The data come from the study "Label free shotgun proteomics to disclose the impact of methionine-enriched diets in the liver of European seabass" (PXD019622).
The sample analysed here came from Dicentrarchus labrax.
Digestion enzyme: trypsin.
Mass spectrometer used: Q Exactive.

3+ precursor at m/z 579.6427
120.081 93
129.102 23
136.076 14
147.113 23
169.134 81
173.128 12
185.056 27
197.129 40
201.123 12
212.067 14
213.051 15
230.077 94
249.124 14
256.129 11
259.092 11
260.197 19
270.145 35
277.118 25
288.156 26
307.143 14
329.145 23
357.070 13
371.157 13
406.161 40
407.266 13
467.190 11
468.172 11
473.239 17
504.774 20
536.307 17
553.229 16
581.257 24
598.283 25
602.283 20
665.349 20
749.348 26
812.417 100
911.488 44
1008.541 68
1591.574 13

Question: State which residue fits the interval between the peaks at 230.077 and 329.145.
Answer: With a residue mass of 99.068, valine (V) matches the gap of 99.068.

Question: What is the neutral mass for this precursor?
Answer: It is 1735.906 Da, since (m/z − 1.00728) × 3 gives that value.

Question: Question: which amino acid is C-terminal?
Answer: It is lysine (K).

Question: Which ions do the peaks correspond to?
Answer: 812.42 is y6, 230.08 is b2, 120.08 is Imm-F, 169.13 is int. PV-28, 1008.54 is y8, 911.49 is y7, 197.13 is int. PV, 406.16 is int. FEE, 270.15 is int. SSL-18, 749.35 is int. PVFEEF, 288.16 is int. SSL, 277.12 is int. FE, 598.28 is b6-18, 147.11 is y1, 329.15 is b3, 129.10 is y1-18, 504.77 is y8^2, 602.28 is int. PVFEE, 665.35 is y5, 260.20 is y2, 473.24 is int. PVFE, 536.31 is y4, 553.23 is int. FEEF, 213.05 is b2-17, 249.12 is int. FE-28, 212.07 is b2-18, 407.27 is y3, 173.13 is int. SL-28, 201.12 is int. SL, 259.09 is int. EE

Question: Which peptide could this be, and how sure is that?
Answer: DNVSSLLPVFEEFLK
ID confidence: very high, 99%

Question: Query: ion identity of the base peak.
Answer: m/z 812.417 represents y6, namely the last 6 residues (FEEFLK), charge 1+.

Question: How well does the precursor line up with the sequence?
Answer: The error is +1.7 ppm relative to the theoretical m/z of 579.6417.

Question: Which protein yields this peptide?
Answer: GCN1 activator of EIF2AK4 (gcn1, A0A8C4H883), residues 1288 to 1302.